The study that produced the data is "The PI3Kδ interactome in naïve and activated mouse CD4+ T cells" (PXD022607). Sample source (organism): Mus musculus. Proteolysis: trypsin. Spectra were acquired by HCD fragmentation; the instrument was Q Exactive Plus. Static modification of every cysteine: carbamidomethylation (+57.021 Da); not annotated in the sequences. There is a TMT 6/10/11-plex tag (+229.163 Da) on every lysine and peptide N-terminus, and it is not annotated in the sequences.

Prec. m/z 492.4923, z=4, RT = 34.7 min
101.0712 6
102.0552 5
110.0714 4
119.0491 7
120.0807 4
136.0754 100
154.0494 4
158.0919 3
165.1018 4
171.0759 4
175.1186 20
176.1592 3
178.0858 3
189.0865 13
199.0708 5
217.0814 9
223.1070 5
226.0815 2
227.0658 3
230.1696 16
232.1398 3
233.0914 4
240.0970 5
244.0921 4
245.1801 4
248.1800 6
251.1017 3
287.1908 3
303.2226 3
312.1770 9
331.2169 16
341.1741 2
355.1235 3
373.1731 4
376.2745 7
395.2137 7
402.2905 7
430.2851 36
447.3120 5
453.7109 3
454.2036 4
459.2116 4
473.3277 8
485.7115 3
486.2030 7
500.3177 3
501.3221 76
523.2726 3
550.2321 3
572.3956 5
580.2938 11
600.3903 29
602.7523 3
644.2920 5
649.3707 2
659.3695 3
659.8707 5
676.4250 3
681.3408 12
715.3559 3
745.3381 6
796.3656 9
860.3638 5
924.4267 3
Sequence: TVAVYSEQDTGQM(+15.99)HR (99%)
Modified residues: oxidation on M13
Theoretical neutral mass: 1965.9417 Da
Precursor mass error: -0.8 ppm
Share of listed intensity explained: 83%
Bonds covered: 11 of 14
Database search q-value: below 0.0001
Residues whose order the peaks leave open: S6-Q8, G11-Q12
Marked peaks: 175.12 is y1, 312.18 is y2, 459.21 is y3, 644.29 is y5, 745.34 is y6, 373.17 is y6^2, 860.36 is y7, 602.75 is y10^2, 331.22 is b1, 430.29 is b2, 501.32 is b3, 600.39 is b4, 158.09 is y1-NH3, 395.21 is y3-CH4SO, 523.27 is y4-CH4SO, 580.29 is y5-CH4SO, 681.34 is y6-CH4SO, 341.17 is y6-CH4SO^2, 796.37 is y7-CH4SO, 924.43 is y8-CH4SO, 485.71 is y8-H2O^2, 486.20 is y8-NH3^2, 550.23 is y9-H2O^2, 303.22 is a1, 402.29 is a2, 473.33 is a3, 572.40 is a4, 189.09 is internal-SE-CO, 199.07 is internal-SE-H2O, 217.08 is internal-SE, 223.11 is internal-YS-CO, 233.09 is internal-YS-H2O, 244.09 is internal-QD, 251.10 is internal-YS, 101.07 is immonium Q, 102.06 is immonium E, 110.07 is immonium H, 136.08 is immonium Y, 230.17 is cleaved tag